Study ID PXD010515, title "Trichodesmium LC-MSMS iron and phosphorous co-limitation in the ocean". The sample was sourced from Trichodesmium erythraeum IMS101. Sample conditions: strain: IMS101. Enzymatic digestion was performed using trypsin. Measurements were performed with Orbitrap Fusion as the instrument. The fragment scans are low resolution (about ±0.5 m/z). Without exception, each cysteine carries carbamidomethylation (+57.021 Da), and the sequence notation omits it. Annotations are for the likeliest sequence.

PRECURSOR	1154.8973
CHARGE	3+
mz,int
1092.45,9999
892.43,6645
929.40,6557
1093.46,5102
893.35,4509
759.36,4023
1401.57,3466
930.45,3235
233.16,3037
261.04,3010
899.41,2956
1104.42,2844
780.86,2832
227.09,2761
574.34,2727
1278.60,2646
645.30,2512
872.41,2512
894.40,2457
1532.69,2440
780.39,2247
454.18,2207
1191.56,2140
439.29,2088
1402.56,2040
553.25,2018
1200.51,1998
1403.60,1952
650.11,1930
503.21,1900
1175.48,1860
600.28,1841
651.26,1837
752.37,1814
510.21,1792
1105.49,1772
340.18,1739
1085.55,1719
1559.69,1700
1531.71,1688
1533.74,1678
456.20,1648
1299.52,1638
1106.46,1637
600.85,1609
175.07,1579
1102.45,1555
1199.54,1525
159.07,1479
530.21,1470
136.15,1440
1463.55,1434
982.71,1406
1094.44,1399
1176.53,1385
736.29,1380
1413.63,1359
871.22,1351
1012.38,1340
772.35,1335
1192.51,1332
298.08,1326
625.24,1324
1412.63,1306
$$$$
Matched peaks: 454.18 (y3 +FCK), 553.25 (y4 +V), 892.43 (y7 +PEI), 1104.42 (y9 +PD), 1175.48 (y10 +A), 1401.57 (y12 +PE), 752.37 (b7), 899.41 (b8 +F), 1085.55 (b9 +W), 1199.54 (b10 +N), 600.28 (b10(2+)), 1412.63 (b12 +VN), 1559.69 (b13 +F), 780.86 (b13(2+)), 1531.71 (a13), 136.15 (imm. Y), 159.07 (imm. W), 893.35 (y7 isotope), 1105.49 (y9 isotope), 1176.53 (y10 isotope), 1402.56 (y12 isotope), 1413.63 (b12 isotope)
Suggested sequence: RPIEQGAFWNVNFPYLEPEAPDPEIVFCK
Match probability: 90%
Could also be: none in contention
Monoisotopic mass: 3461.6754 Da
Error: -1.6 ppm
Share of listed intensity explained: 34%
Backbone bonds with an ion: 12 of 28
Source protein: 5'-nucleotidase (Tery_2384, Q112H0)
Residues: 174-202
Protein's organism: Trichodesmium erythraeum
Measured neutral mass: 3461.670 Da
Residues whose order the peaks leave open: R1-A7, V11-N12, P14-E17, P18-E19, P21-D22, P23-I25, F27-K29